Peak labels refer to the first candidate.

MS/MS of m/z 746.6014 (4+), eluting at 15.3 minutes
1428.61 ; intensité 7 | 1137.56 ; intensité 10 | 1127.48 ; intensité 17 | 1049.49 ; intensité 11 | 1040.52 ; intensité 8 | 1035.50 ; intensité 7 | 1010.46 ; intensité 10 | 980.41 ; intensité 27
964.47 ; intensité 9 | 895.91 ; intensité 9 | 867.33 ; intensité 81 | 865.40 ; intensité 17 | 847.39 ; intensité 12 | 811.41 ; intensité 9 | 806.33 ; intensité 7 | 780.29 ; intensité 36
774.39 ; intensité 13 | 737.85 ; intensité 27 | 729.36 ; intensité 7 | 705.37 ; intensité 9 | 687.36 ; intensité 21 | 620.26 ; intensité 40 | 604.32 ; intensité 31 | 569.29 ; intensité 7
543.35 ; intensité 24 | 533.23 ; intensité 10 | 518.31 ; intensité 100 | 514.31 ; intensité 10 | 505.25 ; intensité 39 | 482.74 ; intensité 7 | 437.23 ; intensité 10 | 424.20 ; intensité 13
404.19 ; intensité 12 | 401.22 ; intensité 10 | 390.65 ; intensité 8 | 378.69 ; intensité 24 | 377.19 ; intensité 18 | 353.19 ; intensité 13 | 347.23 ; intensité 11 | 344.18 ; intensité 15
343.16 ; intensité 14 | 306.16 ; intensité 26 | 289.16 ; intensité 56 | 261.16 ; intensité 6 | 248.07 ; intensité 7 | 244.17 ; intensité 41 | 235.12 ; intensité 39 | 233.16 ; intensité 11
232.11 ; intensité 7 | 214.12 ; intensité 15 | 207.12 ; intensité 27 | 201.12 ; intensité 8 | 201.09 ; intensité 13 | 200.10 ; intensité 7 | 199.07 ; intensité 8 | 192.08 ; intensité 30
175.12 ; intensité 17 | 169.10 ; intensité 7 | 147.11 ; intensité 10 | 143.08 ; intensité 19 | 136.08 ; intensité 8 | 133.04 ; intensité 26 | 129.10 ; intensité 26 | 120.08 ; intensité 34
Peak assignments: 120.08 Imm-F, 133.04 Imm-C(cam), 143.08 internal AA, 175.12 y1, 200.10 internal AQ, 201.12 internal VT, 207.12 a2, 233.16 internal FL-CO, 235.12 b2, 248.07 internal SC(+57.02), 261.16 internal FL, 289.16 y2, 306.16 b3, 344.18 b7-H2O^2+, 353.19 b7^2+, 377.19 b4, 390.65 y6^2+, 404.19 y3, 424.20 b8-H2O^2+, 482.74 b9^2+, 505.25 b5, 533.23 y4, 604.32 b6, 620.26 y5, 687.36 b7-H2O, 705.37 b7, 780.29 y6, 847.39 y14^2+, 865.40 b8, 867.33 y7, 895.91 y15^2+, 964.47 b9, 980.41 y8, 1010.46 y18^2+, 1035.50 b10, 1127.48 y9, 1428.61 y12
First choice: (+26.02)-AHAAQVTC(+57.02)VAASPHKDSVFLSC(+57.02)SEDNR
Probability: 90%
PTMs: an acetaldehyde adduct on the N-terminus, carbamidomethylation on C8 and carbamidomethylation on C22
Explained intensity: 62%
Bonds covered: 21 of 26
Organism: Homo sapiens

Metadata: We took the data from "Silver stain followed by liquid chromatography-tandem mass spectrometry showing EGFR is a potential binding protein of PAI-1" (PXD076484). The sample derives from Homo sapiens. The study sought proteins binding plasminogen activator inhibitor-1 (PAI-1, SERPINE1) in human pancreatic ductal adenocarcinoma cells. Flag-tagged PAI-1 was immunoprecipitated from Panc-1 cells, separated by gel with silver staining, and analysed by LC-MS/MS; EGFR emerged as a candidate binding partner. Conditions of this sample: strain: Panc-1; material: pancreatic ductal adenocarcinoma cells; treatment: pull-down with bait Flag-PAI-1; extract: anti-Flag immunoprecipitate. Proteins were digested with trypsin. Instrument and fragmentation method: Q Exactive Plus, HCD.